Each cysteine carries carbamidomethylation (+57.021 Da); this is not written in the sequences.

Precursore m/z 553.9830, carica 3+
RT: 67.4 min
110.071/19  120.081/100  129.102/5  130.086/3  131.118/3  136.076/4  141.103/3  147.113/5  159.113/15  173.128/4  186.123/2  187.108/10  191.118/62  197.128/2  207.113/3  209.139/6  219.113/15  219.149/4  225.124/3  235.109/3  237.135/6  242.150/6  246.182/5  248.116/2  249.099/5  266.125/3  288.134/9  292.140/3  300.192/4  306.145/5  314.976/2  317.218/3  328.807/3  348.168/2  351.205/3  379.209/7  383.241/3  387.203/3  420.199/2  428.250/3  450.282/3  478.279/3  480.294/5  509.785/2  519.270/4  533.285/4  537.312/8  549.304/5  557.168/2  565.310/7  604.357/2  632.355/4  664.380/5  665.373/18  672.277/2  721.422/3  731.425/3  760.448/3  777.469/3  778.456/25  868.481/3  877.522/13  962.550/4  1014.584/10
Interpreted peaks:
147.113 y_1 +K
246.182 y_2 +V
383.241 y_3 +H
480.294 y_4 +P
537.312 y_5 +G
665.373 y_7 +GA
778.456 y_8 +L
877.522 y_9 +V
1014.584 y_10 +H
721.422 y_14²⁺
219.113 b_2 +AF
306.145 b_3 +S
129.102 y_1-H2O
130.086 y_1-NH3
288.134 b_3-H2O
387.203 b_4-H2O
191.118 a_2
159.113 int(SV-CO)
187.108 int(SV)
207.113 int(FS-CO)
209.139 int(HV-CO)
235.109 int(FS)
237.135 int(HV)
242.150 int(LQ)
266.125 int(QH)
292.140 int(GPH)
300.192 int(SVL)
379.209 int(LQH)
428.250 int(SVLQ)
478.279 int(VLQH)
110.071 imm H
120.081 imm F
Rank 1: AFSVLQHVLGAGPHVK 99%
Molecular formula: C77H122N22O19; Calculated mass: 1658.9257 Da; Mass error: +0.9 ppm; Explained intensity: 79%; Bond coverage: 11 of 15; Source protein: Cytochrome b-c1 complex subunit 2, mitochondrial (UQCRC2, P22695); Protein positions: 285-300; Precursor neutral mass: 1658.927 Da

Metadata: The origin of the sample is Homo sapiens. Recorded for this sample: clinical group: histologically normal; time: adult; material: heart; extract: basic reversed-phase peptide fractionation; method: basic reversed-phase fractionation, LTQ Orbitrap Elite; fraction: 05. These are HCD spectra.